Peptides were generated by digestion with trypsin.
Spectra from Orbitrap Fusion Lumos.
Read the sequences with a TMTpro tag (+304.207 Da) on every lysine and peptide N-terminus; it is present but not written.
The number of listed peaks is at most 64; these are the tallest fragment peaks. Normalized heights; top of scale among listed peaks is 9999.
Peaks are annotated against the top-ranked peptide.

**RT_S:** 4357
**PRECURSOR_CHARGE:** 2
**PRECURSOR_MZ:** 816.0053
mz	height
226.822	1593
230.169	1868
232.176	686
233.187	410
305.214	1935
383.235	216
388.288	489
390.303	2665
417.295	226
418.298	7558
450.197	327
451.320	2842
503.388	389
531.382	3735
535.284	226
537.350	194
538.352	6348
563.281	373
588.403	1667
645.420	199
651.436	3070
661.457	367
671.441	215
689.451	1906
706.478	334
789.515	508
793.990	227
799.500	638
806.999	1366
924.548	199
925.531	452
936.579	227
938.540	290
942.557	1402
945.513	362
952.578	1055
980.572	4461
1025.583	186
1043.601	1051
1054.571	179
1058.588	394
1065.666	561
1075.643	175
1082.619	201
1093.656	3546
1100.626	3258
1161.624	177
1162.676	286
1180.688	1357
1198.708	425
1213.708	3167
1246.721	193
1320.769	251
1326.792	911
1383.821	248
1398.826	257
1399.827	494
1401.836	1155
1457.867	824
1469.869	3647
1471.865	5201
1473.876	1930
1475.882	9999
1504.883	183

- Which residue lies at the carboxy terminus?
  Lysine (K)

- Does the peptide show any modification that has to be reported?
  No modification to report.

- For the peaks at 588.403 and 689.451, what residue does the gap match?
  Gap of 101.048 observed, consistent with residue mass 101.048 for threonine (T).

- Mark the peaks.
  b1 418.30
y2 538.35
b6 980.57
b2 531.38
b7 1093.66
y7 1100.63
y8 1213.71
y3 651.44
y1 451.32
a1 390.30
intact tag 305.21
b4 689.45
b3 588.40
y5 942.56
precursor-H2O²⁺ 807.00
b8 1180.69
a6 952.58
y6 1043.60
b5-H2O 799.50
a7 1065.67
y5-NH3 925.53
a2 503.39
a4 661.46
int(GTQY) 450.20
b8-H2O 1162.68
b4-H2O 671.44
y7-H2O 1082.62
y5-H2O 924.55
b7-H2O 1075.64

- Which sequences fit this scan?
  LLGTQYISK [confident]

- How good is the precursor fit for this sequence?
  Computed m/z 816.0048, giving +0.6 ppm error.

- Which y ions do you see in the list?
  y1, y2, y3, y5, y6, y7 and y8.